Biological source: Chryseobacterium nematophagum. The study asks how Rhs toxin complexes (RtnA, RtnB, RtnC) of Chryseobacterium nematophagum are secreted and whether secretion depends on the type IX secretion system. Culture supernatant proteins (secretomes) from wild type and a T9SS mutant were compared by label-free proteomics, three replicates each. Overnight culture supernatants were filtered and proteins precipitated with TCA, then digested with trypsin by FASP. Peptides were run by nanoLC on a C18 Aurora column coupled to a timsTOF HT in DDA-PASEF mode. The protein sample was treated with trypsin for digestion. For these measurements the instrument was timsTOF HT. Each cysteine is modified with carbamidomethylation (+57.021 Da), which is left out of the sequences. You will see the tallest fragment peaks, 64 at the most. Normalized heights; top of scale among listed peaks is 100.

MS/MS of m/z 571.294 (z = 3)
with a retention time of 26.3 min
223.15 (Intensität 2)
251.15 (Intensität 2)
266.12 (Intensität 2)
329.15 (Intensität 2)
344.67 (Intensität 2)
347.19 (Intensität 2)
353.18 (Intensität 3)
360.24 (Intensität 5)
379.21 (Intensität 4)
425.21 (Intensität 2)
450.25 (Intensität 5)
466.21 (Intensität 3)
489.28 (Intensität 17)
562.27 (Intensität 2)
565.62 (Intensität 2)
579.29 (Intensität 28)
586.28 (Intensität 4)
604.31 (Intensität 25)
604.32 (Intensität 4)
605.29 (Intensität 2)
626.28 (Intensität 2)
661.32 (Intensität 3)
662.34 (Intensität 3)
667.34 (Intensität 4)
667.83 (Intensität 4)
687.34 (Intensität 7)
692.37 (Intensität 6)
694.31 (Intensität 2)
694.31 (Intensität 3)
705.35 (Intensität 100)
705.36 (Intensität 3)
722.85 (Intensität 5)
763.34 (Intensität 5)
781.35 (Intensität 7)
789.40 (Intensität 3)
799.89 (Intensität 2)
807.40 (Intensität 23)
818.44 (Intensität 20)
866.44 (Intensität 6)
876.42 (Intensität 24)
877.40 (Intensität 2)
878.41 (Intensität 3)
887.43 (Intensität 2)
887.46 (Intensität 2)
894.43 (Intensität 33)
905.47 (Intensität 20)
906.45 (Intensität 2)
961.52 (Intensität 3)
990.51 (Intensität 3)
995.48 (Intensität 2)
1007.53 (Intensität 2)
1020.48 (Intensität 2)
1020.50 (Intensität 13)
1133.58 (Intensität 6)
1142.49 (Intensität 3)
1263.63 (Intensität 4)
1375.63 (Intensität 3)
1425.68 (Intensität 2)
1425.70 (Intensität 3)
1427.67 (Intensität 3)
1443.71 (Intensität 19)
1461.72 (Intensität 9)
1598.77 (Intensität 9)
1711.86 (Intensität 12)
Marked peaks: 360.24 y3 +GKR, 489.28 y4 +E, 604.31 y5 +D, 705.35 y6 +T, 353.18 y6²⁺, 818.44 y7 +I, 905.47 y8 +S, 1020.50 y9 +D, 1133.58 y10 +L, 667.34 y12²⁺ +AE, 1461.72 y13 +Q, 1598.77 y14 +H, 799.89 y14²⁺, 251.15 b2 +LH, 379.21 b3 +Q, 450.25 b4 +A, 579.29 b5 +E, 692.37 b6 +L, 807.40 b7 +D, 894.43 b8 +S, 1007.53 b9 +I, 687.34 y6-H2O, 887.46 y8-H2O, 1443.71 y13-H2O, 722.85 y13-NH3²⁺, 562.27 b5-NH3, 789.40 b7-H2O, 876.42 b8-H2O, 877.40 b8-NH3, 223.15 a2, 866.44 a8, 565.62 parent-NH3³⁺, 1711.86 parent, 266.12 HQ internal, 329.15 QAE internal, 466.21 HQAE internal
Top hit: LHQAELDSITDEGKR (confidence 0.99)
Chemical formula: C71H118N22O27
Calculated mass: 1710.8537 Da
Explained intensity: 84%
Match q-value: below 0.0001
From protein: Carbonic anhydrase (D1631_01990, A0A3M7LFR2)
Residues: 130-144
Organism: Chryseobacterium nematophagum